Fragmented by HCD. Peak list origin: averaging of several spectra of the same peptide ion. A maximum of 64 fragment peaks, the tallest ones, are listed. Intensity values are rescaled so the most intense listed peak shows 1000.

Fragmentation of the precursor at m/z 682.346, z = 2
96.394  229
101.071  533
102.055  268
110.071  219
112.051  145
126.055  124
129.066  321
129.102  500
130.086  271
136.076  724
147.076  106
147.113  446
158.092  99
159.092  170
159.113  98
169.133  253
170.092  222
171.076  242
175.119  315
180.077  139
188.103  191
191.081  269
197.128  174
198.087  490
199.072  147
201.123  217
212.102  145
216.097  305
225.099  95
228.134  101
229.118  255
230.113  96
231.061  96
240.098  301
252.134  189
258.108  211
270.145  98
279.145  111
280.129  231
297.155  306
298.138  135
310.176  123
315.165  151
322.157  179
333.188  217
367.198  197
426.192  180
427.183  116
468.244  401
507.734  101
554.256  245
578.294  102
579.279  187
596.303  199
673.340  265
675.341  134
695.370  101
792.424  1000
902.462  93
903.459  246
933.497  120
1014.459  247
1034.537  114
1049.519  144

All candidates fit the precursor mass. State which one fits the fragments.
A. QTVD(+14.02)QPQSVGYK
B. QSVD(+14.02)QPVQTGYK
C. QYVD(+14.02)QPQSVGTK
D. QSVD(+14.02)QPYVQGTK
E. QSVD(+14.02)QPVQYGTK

B

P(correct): 99%
Fragment matches: [(147.113, "y1"), (310.176, "y2"), (367.198, "y3"), (468.244, "y4"), (596.303, "y5"), (695.370, "y6"), (792.424, "y7"), (1049.519, "y9"), (216.097, "b2"), (315.165, "b3"), (129.102, "y1-H2O"), (130.086, "y1-NH3"), (578.294, "y5-H2O"), (579.279, "y5-NH3"), (903.459, "y8-NH3"), (198.087, "b2-H2O"), (199.072, "b2-NH3"), (297.155, "b3-H2O"), (298.138, "b3-NH3"), (427.183, "b4-NH3"), (554.256, "b5-H2O"), (101.071, "a1"), (188.103, "a2"), (673.340, "precursor-H2O²⁺"), (169.133, "int. PV-CO"), (197.128, "int. PV"), (201.123, "int. VD(+14.02)-CO"), (212.102, "int. QT-H2O"), (228.134, "int. VQ"), (229.118, "int. VD(+14.02)"), (230.113, "int. QT"), (258.108, "int. D(+14.02)Q"), (136.076, "immonium Y")]